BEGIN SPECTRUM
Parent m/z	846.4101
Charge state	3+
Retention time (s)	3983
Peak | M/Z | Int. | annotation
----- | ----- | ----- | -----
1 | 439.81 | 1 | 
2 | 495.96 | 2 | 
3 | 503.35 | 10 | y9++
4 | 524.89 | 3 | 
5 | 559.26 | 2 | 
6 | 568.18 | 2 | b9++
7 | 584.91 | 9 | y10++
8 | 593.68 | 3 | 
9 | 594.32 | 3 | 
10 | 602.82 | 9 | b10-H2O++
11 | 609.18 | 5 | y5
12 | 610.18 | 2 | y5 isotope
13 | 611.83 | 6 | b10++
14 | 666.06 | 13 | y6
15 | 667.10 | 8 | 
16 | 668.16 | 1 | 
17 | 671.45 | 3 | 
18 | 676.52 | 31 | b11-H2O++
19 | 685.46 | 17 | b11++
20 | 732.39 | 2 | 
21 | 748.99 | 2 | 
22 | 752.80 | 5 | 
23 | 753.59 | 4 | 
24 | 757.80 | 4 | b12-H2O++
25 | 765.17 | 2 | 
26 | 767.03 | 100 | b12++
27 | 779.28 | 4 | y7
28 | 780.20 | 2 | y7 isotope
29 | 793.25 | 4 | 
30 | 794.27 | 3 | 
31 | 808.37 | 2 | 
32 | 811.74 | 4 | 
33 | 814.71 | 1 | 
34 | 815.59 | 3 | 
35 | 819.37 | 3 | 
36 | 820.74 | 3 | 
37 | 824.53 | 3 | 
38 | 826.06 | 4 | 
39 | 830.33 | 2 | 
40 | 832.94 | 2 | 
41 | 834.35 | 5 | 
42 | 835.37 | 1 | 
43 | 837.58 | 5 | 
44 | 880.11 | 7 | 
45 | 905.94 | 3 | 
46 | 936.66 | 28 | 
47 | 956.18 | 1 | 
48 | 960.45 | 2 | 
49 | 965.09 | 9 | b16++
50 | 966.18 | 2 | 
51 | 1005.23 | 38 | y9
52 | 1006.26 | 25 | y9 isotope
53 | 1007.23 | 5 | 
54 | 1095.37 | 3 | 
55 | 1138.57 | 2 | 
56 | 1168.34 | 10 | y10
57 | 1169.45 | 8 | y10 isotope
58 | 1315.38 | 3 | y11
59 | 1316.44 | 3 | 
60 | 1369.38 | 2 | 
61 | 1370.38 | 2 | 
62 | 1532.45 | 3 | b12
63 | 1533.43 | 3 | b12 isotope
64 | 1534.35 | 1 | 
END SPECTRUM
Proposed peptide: (tmt)-HSPPDDLGSSFYPELGPYSSR
Chance of being right: 99%
Could also be: none in contention
PTMs: a TMT 6/10/11-plex tag on the N-terminus
Chemical formula: C111[13C]4H166N27[15N]O37
Calculated mass: 2536.2073 Da
Intensity explained: 68%
Species: Mus musculus
Order not fixed by the main ion series: H1-S9, P13-E14, P17-R21

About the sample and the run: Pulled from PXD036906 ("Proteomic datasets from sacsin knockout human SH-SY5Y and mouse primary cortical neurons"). organism=Mus musculus. Lysates acetone precipitated, reduced, alkylated, trypsin digested, TMT labelled and mixed, high pH reversed-phase fractionated into 24 concatenated fractions; nanoLC C18 on Orbitrap Fusion Lumos in SPS-MS3 mode. For digestion, trypsin was used. Frag. method: CID. Fragments were measured at unit resolution, so match them within 0.5 m/z.